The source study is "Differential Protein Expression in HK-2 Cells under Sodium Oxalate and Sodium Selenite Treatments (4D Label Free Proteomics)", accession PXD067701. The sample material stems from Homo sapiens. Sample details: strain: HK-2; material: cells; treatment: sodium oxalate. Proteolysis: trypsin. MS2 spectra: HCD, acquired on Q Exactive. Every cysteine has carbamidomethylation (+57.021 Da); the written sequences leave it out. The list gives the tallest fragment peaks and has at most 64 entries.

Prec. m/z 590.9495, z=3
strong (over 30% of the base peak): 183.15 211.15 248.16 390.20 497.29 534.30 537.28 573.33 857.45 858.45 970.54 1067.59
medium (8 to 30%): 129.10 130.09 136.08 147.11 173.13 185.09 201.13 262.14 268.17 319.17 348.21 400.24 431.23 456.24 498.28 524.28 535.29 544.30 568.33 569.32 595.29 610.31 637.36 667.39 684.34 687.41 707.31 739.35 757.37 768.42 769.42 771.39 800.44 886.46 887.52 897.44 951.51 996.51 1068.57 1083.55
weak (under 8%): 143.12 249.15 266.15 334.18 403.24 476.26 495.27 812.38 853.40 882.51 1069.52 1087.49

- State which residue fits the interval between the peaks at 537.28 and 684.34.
  The two peaks differ by 147.06; this matches phenylalanine (F), residue mass 147.07.

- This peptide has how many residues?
  Residues: 15.

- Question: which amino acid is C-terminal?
  It is lysine (K).

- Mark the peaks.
  537.28 -> y5 | 390.20 -> y4 | 147.11 -> y1 | 319.17 -> y3 | 129.10 -> y1-H2O | 684.34 -> y6 | 130.09 -> y1-NH3 | 707.31 -> y12²⁺ | 262.14 -> y2 | 757.37 -> b6 | 495.27 -> b4 | 812.38 -> y14²⁺ | 1087.49 -> b9

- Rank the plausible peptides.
  #1 FPLHFDENSFFAGDK - 99%

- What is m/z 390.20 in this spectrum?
  The peak at m/z 390.20 is the ion y4, which here means the last 4 residues (AGDK), charge 1+.